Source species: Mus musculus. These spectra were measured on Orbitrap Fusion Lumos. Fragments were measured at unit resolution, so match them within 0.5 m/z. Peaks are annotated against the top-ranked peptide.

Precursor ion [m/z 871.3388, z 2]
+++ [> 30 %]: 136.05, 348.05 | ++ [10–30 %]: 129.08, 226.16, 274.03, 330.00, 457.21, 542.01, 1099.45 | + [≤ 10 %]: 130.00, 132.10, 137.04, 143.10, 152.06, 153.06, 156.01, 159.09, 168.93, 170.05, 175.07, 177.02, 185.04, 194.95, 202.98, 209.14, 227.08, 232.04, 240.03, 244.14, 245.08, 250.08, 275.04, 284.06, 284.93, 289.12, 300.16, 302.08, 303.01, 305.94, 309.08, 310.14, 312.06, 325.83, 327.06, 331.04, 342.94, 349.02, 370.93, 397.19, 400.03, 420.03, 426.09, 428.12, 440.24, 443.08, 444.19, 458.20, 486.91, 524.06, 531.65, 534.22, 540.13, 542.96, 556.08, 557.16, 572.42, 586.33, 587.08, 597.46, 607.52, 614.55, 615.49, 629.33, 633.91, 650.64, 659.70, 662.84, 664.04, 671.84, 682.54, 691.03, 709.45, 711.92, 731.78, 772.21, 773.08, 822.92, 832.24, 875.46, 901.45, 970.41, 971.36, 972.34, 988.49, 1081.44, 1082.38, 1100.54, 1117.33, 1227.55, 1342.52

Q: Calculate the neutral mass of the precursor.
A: First m/z − 1.00728, then × 2: 1740.663 Da.

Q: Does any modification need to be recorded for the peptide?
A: The answer is yes: phosphorylation on S6.

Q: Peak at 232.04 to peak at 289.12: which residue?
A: The residue mass of glycine (G) is 57.02, which matches the gap of 57.08.

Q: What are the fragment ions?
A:
175.07: y1 +R
232.04: y2 +G
289.12: y3 +G
457.21: y5 +PA
586.33: y6 +E
901.45: y9 +EGE
302.08: b2 +DW
136.05: y3-H2O(2+)
440.24: y5-NH3
1099.45: y11-H3PO4
1227.55: y12-H3PO4
1342.52: y13-H3PO4
284.06: b2-H2O
274.03: a2
970.41: y10-H3PO4 or b7
159.09: imm. W
458.20: y5 isotope
1100.54: y11-H3PO4 isotope

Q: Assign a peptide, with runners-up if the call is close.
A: DWDKES(ph)EGEEPAGGR
Chance of being right: 98%

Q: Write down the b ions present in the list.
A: b2.

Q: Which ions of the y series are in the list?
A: y1, y2, y3, y5, y6 and y9.

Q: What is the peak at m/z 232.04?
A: At m/z 232.04: y2, corresponding to the last 2 residues (GR), charge 1+.

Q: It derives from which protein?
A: RRP15-like protein (Rrp15, Q9CYX7), residues 260 to 274.